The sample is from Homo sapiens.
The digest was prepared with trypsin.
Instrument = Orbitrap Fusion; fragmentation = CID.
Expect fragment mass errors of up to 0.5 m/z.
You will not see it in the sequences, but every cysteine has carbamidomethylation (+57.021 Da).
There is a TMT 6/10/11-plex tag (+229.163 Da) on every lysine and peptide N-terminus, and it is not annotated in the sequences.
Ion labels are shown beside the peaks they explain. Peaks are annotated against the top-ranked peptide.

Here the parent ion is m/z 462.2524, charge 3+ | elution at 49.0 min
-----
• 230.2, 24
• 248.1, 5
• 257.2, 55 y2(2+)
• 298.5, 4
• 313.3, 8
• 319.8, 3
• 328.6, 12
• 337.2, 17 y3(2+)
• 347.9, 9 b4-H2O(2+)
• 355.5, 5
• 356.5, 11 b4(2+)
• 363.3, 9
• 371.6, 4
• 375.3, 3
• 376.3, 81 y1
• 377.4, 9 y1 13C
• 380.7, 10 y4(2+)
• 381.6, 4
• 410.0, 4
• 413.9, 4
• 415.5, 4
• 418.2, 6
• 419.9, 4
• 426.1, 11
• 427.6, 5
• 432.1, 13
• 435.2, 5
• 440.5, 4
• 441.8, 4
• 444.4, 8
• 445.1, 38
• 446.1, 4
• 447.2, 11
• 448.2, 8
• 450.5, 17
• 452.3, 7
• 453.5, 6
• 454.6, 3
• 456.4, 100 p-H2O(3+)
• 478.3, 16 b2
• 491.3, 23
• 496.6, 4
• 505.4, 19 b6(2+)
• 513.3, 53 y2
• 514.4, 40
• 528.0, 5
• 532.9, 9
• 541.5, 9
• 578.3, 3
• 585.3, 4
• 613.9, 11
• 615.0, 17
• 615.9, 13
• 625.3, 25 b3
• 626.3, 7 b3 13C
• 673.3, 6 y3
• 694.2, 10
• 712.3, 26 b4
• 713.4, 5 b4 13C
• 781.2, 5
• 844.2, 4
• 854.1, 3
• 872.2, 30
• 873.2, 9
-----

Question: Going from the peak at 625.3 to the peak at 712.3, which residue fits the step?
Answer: Difference 87.0, in line with serine (S) (residue mass 87.0).

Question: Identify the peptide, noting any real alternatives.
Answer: TFFSCHK (confident)

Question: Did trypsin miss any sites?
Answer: Zero missed sites.

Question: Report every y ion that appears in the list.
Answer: y1, y2, y3 and y4.

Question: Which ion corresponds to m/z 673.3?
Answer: The peak at m/z 673.3 is assigned to y3, which represents the last 3 residues (CHK), charge 1+.